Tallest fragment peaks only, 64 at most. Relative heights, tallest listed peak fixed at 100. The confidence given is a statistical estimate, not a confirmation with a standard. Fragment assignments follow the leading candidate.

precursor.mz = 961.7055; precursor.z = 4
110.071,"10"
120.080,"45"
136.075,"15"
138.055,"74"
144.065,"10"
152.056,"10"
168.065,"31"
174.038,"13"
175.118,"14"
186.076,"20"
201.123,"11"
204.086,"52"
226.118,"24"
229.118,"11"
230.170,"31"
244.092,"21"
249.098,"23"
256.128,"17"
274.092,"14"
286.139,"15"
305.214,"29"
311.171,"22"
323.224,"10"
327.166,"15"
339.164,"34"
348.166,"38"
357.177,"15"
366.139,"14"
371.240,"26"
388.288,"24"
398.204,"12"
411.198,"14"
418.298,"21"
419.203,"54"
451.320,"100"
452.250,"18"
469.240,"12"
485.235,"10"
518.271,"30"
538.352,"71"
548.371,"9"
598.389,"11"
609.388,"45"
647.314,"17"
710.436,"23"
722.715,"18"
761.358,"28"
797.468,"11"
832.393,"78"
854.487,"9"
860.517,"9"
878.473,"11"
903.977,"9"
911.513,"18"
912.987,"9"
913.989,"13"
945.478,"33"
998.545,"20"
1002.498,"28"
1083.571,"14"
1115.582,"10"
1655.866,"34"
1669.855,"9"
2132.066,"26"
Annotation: y1 at 451.320 | y2 at 538.352 | y3 at 609.388 | y4 at 710.436 | y5 at 797.468 | y6 at 854.487 | y7 at 911.513 | y8 at 998.545 | b2²⁺ at 174.038 | b2-H3PO4 at 249.098 | b3-H3PO4 at 348.166 | b4-H3PO4 at 419.203 | b5-H3PO4 at 518.271 | b6-H3PO4 at 647.314 | b7-H3PO4 at 761.358 | b8-H3PO4 at 832.393 | b9-H3PO4 at 945.478 | b10-H3PO4 at 1002.498 | b11-H3PO4 at 1115.582 | internal-VE-CO at 201.123 | internal-VE at 229.118 | internal-EN at 244.092 | internal-GLD at 286.139 | internal-LDQ at 357.177 | internal-LDQQ at 485.235 | immonium H at 110.071 | immonium F at 120.080 | whole tag at 305.214
Ranked matches:
1. [Acetyl]-S[Phospho]HVAVENALGLDQQFAGLDLNSSDNQSGGSTASK[TMTpro] (prob. 0.99)
Modifications: acetylation on the N-terminus, phosphorylation on S1 and a TMTpro tag on K34
Calculated mass: 3842.7921 Da
Precursor error: +0.2 ppm
Bond coverage: 9 of 33
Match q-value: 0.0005
Measured neutral mass: 3842.793 Da
Stretches of unproven order: S1-H2, V3-Q26

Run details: Organism: Mus musculus. Sample details: material: chondrocytes; extract: phosphopeptide enriched (Fe-NTA); fraction: 02. Proteins were cut into peptides with trypsin. Run on Orbitrap Fusion Lumos.